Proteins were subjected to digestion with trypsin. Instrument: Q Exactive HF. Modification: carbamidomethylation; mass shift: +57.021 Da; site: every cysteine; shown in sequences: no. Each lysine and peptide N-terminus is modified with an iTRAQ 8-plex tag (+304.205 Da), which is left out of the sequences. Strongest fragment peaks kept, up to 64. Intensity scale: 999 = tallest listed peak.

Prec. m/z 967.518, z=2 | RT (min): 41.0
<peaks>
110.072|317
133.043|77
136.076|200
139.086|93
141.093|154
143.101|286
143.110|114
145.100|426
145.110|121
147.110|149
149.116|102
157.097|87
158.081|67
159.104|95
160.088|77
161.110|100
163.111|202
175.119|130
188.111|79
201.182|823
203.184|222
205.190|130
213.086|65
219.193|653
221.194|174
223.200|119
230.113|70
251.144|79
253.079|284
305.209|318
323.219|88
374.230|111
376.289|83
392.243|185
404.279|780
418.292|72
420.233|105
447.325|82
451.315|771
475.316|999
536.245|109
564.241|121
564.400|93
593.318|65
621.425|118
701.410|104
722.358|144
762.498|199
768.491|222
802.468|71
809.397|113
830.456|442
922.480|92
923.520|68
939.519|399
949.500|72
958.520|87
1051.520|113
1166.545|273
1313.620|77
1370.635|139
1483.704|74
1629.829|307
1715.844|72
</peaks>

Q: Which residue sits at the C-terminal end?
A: Lysine (K)

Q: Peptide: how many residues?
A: The peptide is 13 residues long.

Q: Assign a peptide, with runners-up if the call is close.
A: SGGSESLEDFGIK
Estimated confidence: very high

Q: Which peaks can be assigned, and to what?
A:
mz,ion
451.315,y1
305.209,whole tag
1166.545,b9
768.491,y4
392.243,b1
722.358,b5
1370.635,b11
621.425,y3
1051.520,b8
809.397,b6
564.400,y2
922.480,b7
958.520,p-H2O++
1313.620,b10
1483.704,b12
593.318,b4

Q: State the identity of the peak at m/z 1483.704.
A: What appears at m/z 1483.704 is b12, namely the first 12 residues (SGGSESLEDFGI), charge 1+.

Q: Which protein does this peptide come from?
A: Putative tetratricopeptide repeat protein 1 (C7M84_012130, A0A3R7QJN5), residues 91 to 103.

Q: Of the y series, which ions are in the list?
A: y1, y2, y3 and y4.

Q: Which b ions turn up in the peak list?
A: b1, b4, b5, b6, b7, b8, b9, b10, b11 and b12.